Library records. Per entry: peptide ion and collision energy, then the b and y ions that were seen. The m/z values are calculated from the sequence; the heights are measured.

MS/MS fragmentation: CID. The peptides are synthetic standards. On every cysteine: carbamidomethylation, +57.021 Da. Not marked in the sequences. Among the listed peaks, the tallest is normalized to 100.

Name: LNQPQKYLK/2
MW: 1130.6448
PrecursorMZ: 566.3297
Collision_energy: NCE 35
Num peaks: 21
228.13 11 b2
260.20 6 y2
276.18 1 y4²⁺
340.21 2 y5²⁺
355.20 2 b6²⁺
356.19 14 b3
388.74 1 y6²⁺
423.26 20 y3
436.73 3 b7²⁺
452.77 5 y7²⁺
453.25 1 b4
493.28 6 b8²⁺
509.79 36 y8²⁺
551.36 9 y4
581.30 3 b5
679.41 4 y5
709.40 3 b6
776.47 100 y6
872.46 10 b7
904.53 9 y7
985.55 28 b8

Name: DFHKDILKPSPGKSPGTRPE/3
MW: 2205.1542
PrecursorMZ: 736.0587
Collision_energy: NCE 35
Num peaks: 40
245.11 1 y2
328.67 1 y6²⁺
400.16 19 b3
401.21 4 y3
436.24 1 y8²⁺
464.75 2 y9²⁺
499.28 5 b8²⁺
502.26 1 y4
513.27 35 y10²⁺
528.26 14 b4
547.80 5 b9²⁺
556.79 5 y11²⁺
559.28 5 y5
591.32 5 b10²⁺
605.31 45 y12²⁺
639.85 4 b11²⁺
643.28 18 b5
656.34 57 y6
668.36 5 b12²⁺
669.36 30 y13²⁺
725.90 19 y14²⁺
743.37 32 y7
756.37 12 b6
775.92 10 b14²⁺
782.45 36 y15²⁺
824.45 4 b15²⁺
839.96 100 y16²⁺
869.45 24 b7
871.46 7 y8
904.01 80 y17²⁺
928.48 7 y9
972.54 10 y18²⁺
981.53 6 b18²⁺
997.55 37 b8
1025.54 20 y10
1030.06 2 b19²⁺
1094.60 1 b9
1112.57 4 y11
1181.63 6 b10
1209.62 23 y12

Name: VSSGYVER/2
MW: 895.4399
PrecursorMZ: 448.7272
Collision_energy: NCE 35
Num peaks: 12
175.12 4 y1
187.11 31 b2
304.16 7 y2
355.68 13 y6²⁺
399.19 4 y7²⁺
403.23 20 y3
494.22 7 b5
566.29 11 y4
593.29 4 b6
623.31 18 y5
710.35 100 y6
797.38 22 y7

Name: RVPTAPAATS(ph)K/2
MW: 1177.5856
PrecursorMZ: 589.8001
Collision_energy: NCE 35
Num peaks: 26
256.18 28 b2
314.11 10 y2
347.21 2 b7²⁺
353.23 3 b3
363.17 3 y7²⁺
382.72 8 b8²⁺
413.69 30 y8²⁺
415.16 8 y3
433.25 6 b9²⁺
454.28 31 b4
462.22 2 y9²⁺
486.20 17 y4
511.75 8 y10²⁺
516.75 9 b10²⁺
525.31 100 b5
557.23 46 y5
622.37 4 b6
654.29 69 y6
693.40 30 b7
725.32 15 y7
764.44 46 b8
826.37 13 y8
865.49 21 b9
923.42 67 y9
1022.49 5 y10
1032.49 3 b10

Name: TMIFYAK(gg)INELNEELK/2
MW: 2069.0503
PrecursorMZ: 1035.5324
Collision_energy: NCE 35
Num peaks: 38
346.18 7 b3
389.24 5 y3
493.25 6 b4
518.28 7 y4
541.79 3 b8²⁺
551.29 1 y9²⁺
632.33 24 y5
656.31 11 b5
663.33 2 b10²⁺
672.36 5 y10²⁺
707.88 7 y11²⁺
719.87 1 b11²⁺
727.35 13 b6
745.41 22 y6
789.41 16 y12²⁺
841.42 4 b13²⁺
862.95 37 y13²⁺
874.45 23 y7
905.94 2 b14²⁺
919.49 26 y14²⁺
962.48 4 b15²⁺
969.49 31 b7
985.01 3 y15²⁺
988.49 100 y8
1082.57 32 b8
1101.58 72 y9
1196.61 8 b9
1325.66 14 b10
1343.72 54 y10
1414.75 54 y11
1438.74 14 b11
1552.78 7 b12
1577.82 32 y12
1681.83 7 b13
1724.89 12 y13
1810.87 8 b14
1837.97 1 y14
1923.95 4 b15

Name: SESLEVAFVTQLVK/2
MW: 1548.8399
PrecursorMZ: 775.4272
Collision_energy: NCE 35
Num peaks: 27
304.11 4 b3
359.27 5 y3
417.20 5 b4
417.76 2 y7²⁺
453.28 1 y8²⁺
487.32 11 y4
502.81 2 y9²⁺
546.24 15 b5
567.33 3 y10²⁺
588.37 24 y5
623.87 3 y11²⁺
645.31 22 b6
667.39 7 y12²⁺
687.44 27 y6
716.35 19 b7
834.51 50 y7
863.41 11 b8
905.55 100 y8
962.48 11 b9
1004.61 58 y9
1063.53 9 b10
1133.66 72 y10
1191.59 3 b11
1246.74 5 y11
1304.67 7 b12
1333.77 5 y12
1403.74 22 b13

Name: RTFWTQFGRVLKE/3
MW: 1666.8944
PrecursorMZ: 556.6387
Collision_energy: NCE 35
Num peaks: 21
276.16 4 y2
296.16 2 b4²⁺
346.68 3 b5²⁺
351.22 2 y6²⁺
389.24 1 y3
405.22 4 b3
424.75 5 y7²⁺
484.24 1 b7²⁺
488.31 2 y4
539.31 4 y9²⁺
591.30 21 b4
640.34 9 b10²⁺
692.35 8 b5
696.88 38 b11²⁺
701.43 22 y6
705.88 5 y11²⁺
756.40 2 y12²⁺
760.93 100 b12²⁺
820.41 10 b6
848.50 13 y7
976.56 2 y8